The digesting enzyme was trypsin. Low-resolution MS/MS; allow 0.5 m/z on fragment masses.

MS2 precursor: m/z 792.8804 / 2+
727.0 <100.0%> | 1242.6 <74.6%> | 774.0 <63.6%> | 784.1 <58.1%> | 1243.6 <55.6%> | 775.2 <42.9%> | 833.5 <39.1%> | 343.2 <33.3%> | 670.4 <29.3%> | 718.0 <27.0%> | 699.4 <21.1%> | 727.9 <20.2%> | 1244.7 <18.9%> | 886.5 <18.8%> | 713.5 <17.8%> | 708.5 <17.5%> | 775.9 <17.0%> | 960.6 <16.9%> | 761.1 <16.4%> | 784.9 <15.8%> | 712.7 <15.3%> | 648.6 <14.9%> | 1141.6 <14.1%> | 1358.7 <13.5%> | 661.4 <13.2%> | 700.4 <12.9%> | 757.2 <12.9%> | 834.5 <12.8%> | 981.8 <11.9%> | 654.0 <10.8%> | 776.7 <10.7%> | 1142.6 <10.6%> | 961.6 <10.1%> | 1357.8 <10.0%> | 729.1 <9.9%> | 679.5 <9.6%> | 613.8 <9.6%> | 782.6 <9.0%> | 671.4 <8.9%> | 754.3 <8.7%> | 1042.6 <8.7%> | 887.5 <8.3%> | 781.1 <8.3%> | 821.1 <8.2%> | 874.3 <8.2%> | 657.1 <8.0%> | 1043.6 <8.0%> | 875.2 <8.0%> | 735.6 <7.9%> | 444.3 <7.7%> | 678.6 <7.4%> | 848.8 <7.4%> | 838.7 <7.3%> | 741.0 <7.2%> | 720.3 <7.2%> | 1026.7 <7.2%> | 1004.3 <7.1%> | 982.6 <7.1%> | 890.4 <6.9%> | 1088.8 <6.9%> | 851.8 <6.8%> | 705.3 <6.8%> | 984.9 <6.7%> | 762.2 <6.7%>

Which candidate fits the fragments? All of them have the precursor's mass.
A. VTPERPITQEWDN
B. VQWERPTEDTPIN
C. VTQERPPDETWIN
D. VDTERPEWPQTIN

It's B: VQWERPTEDTPIN. Matched b and y ions: 1 for A, 12 for B, 3 for C and 4 for D.

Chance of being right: 99%
Assigned peaks: y3 343.2; y4 444.3; y11^2 679.5; b5 699.4; b12^2 727.0; parent-H2O^2 784.1; y8 886.5; y8 M+1 887.5; b8 1026.7; y9 1042.6; b9 1141.6; b9 M+1 1142.6; b10 1242.6; b10 M+1 1243.6; y11 1357.8